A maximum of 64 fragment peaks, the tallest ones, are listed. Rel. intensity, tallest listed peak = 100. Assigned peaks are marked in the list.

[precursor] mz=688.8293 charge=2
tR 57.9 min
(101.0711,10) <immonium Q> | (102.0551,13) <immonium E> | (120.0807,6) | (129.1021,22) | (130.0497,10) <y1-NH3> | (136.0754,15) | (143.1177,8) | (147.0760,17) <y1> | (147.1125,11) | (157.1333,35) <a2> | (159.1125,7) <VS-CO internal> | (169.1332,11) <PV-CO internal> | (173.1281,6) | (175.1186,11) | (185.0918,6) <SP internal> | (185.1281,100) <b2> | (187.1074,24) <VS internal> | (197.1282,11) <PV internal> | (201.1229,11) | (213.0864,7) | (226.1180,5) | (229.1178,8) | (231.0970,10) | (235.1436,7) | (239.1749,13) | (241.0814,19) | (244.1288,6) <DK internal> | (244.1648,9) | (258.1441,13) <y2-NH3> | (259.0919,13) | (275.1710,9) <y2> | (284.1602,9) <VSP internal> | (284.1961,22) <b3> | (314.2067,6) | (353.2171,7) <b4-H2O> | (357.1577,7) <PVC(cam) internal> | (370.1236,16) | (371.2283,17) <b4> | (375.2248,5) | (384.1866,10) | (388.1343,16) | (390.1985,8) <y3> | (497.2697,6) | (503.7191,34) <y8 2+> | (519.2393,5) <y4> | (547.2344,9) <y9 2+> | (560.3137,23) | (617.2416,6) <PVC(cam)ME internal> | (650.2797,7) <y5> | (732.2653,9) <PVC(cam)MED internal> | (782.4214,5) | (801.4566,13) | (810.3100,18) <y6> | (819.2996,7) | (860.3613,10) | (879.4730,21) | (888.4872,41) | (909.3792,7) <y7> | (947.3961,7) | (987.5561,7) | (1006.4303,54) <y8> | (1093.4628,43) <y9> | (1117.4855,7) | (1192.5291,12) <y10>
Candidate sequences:
- LAVSPVC(cam)MEDKQ, 99%
Modifications: carbamidomethylation on C7 | Theoretical neutral mass: 1375.6476 Da | Mass error: -2.6 ppm | Intensity explained: 59% | Bond coverage: 10 of 11 | Protein's organism: Homo sapiens | Stretches of unproven order: L1-A2

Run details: Source species: Homo sapiens. Experimental condition: method: strong cation exchange fractionation; extract: strong cation exchange peptide fraction; fraction: SCX fraction 3. Fragmentation: HCD.